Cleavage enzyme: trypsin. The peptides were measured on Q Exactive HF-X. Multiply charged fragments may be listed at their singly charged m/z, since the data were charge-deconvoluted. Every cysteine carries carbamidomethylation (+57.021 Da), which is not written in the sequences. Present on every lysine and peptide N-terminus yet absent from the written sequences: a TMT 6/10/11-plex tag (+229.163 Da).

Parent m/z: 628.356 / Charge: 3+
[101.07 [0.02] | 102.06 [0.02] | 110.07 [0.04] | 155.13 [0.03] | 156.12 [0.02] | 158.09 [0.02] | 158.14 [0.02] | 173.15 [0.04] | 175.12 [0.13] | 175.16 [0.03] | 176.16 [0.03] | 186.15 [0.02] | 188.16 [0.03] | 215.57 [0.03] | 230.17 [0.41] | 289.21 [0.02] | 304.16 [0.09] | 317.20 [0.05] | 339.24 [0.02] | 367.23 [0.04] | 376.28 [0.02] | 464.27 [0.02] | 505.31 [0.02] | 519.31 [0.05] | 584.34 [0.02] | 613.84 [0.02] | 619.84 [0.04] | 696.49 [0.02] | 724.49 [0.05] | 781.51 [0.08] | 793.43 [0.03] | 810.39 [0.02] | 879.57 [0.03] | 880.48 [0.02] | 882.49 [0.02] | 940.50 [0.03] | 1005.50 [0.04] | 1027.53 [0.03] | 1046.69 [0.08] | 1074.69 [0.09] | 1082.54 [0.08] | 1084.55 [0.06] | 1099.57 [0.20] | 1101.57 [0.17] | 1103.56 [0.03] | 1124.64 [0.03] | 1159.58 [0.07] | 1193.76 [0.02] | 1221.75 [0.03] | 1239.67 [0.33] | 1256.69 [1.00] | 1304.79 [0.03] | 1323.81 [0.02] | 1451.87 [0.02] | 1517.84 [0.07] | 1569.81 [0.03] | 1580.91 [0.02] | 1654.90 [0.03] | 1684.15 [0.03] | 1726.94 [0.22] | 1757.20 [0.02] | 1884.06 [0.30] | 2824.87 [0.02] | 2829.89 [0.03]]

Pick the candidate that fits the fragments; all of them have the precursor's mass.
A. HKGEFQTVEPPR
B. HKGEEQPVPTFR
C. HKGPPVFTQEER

HKGPPVFTQEER, listed as C. In terms of matched b and y ions, the counts are 5 for A, 5 for B and 9 for C.

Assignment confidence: 99%
Annotated peaks: y1 = 175.12, y2 = 304.16, y8 = 1005.50, y10 = 1159.58, b1 = 367.23, b2 = 724.49, b3 = 781.51, b6 = 1074.69, b7 = 1221.75, y1-NH3 = 158.09, y9-H2O = 1084.55, b8-H2O = 1304.79, a1 = 339.24, a2 = 696.49, a6 = 1046.69, a7 = 1193.76, Imm-Q = 101.07, Imm-E = 102.06, Imm-H = 110.07, cleaved tag = 230.17